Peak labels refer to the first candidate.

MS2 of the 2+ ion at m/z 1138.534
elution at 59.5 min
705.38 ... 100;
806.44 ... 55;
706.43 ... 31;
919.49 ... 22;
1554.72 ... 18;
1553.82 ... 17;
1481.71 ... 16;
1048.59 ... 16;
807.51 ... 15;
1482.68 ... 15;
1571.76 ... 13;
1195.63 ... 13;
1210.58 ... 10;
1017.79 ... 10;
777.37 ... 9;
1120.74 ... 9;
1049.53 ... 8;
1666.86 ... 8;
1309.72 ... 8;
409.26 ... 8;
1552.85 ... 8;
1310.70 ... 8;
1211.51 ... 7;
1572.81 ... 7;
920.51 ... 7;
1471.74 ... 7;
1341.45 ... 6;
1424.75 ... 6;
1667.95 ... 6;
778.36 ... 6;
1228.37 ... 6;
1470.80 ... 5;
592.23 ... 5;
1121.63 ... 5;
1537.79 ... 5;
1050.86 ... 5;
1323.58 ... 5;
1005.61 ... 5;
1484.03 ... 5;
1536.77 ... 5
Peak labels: {"y3": 409.26, "b5-18": 592.23, "y6": 705.38, "y6 M+1": 706.43, "b7-18": 777.37, "y7": 806.44, "y7 M+1": 807.51, "y8": 919.49, "y8 M+1": 920.51, "y18^2": 1017.79, "y9": 1048.59, "y9 M+1": 1049.53, "y10": 1195.63, "b11-18": 1210.58, "y11": 1309.72, "y11 M+1": 1310.70, "y12": 1424.75, "b13": 1470.80, "y13": 1481.71, "y13 M+1": 1482.68, "y14": 1552.85, "b14-18": 1553.82, "b14": 1571.76, "b14 M+1": 1572.81, "y15": 1666.86, "y15 M+1": 1667.95}
Putative IDs: {"EIGFYNAGDNFELTPQAAYR": "99%"}
Modified residues: none
Chemical formula: C103H146N26O33
Calculated mass: 2275.0546 Da
Intensity explained: 82%
Bond coverage: 12 of 19
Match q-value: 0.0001
Protein: Mitochondrial RNA binding complex 1 subunit (Tb10.70.7960, Q38CK0)
Protein's organism: Trypanosoma brucei
Precursor neutral mass: 2275.053 Da
Order taken from the database: E1-I2, G3-Y5, P15-A17, A18-R20

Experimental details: Sample from Trypanosoma brucei brucei TREU927. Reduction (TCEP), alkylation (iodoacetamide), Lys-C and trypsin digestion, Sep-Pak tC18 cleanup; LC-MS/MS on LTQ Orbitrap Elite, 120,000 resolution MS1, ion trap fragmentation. Experimental condition: strain: TREU927; material: affinity-purified mitoribosomal small subunit assembly intermediate. The proteins were cleaved with trypsin. Mass spectrometer: LTQ Orbitrap Elite. Fragment m/z values are accurate only to about 0.5.